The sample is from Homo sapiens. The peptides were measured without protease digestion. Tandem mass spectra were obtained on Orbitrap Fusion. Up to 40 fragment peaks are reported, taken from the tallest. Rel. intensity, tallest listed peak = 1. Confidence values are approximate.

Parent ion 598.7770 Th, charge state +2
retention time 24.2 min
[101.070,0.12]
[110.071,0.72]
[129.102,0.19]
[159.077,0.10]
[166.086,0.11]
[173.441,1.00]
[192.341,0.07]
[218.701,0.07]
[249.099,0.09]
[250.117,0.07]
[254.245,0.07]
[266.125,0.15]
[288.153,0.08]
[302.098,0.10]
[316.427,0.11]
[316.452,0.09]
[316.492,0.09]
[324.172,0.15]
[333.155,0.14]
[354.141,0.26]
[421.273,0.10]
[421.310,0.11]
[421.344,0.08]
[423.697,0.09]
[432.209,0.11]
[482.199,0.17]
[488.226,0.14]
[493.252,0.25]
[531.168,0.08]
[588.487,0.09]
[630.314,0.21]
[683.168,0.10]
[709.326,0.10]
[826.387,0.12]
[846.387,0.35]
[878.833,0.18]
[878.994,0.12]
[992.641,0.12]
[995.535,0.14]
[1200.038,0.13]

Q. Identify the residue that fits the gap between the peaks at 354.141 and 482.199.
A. Taking the difference yields 128.058, in agreement with glutamine (Q), residue mass 128.059.

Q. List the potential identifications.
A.
1. SEHQINHQGF, 99%

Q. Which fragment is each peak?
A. H immonium at 110.071, b7 at 846.387, b3 at 354.141, internal-HQIN at 493.252, b4 at 482.199, y4 at 488.226, y3-H2O at 333.155, Q immonium at 101.070, y7-NH3 at 826.387, y1 at 166.086, b6 at 709.326, b7^2 at 423.697

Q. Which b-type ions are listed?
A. b3, b4, b6 and b7.

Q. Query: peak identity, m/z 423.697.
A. At m/z 423.697 the ion is b7^2, which denotes the first 7 residues (SEHQINH), charge 2+.

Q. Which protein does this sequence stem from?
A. Carbonic anhydrase-related protein 11 (CA11, O75493), residues 145 to 154.